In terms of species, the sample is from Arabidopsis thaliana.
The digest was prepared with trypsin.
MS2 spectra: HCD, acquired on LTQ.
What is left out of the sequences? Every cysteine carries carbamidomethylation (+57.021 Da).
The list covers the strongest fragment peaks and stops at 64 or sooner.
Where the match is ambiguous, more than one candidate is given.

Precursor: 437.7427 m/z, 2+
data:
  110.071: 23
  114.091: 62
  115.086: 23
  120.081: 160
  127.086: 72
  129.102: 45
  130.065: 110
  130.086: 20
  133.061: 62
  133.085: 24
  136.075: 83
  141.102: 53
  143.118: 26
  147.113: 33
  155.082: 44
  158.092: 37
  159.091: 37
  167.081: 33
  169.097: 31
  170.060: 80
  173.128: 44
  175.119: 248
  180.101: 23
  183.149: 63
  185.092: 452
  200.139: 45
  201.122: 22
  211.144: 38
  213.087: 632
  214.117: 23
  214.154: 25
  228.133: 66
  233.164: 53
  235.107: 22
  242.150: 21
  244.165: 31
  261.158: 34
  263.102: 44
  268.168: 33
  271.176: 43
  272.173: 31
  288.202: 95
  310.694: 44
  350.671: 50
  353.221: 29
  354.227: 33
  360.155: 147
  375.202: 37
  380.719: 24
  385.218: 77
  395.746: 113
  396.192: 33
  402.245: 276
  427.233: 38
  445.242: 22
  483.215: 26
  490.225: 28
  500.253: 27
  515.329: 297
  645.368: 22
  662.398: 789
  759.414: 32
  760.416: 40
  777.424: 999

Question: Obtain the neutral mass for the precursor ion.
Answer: 873.471 Da, found by subtracting 1.00728 from the m/z and multiplying the difference by 2.

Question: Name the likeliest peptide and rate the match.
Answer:
1. PDFINIR - 99%

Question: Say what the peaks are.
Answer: y1 at 175.119 | y2 at 288.202 | y3 at 402.245 | y4 at 515.329 | y5 at 662.398 | y6 at 777.424 | b2 at 213.087 | b3 at 360.155 | y1-NH3 at 158.092 | y2-NH3 at 271.176 | y3-NH3 at 385.218 | y5-NH3 at 645.368 | y6-H2O at 759.414 | a2 at 185.092 | int IN-CO at 200.139 | int IN at 228.133 | int FI-CO at 233.164 | int DF-CO at 235.107 | int FI at 261.158 | int DF at 263.102 | int FIN at 375.202 | int DFIN at 490.225 | imm. F at 120.081

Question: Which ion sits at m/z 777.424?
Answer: m/z 777.424 = y6; the last 6 residues (DFINIR), charge 1+.

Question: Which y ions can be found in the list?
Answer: y1, y2, y3, y4, y5 and y6.

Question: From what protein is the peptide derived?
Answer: V-type proton ATPase catalytic subunit A (VHA-A, O23654), residues 473 to 479 (shared; other genes: 1).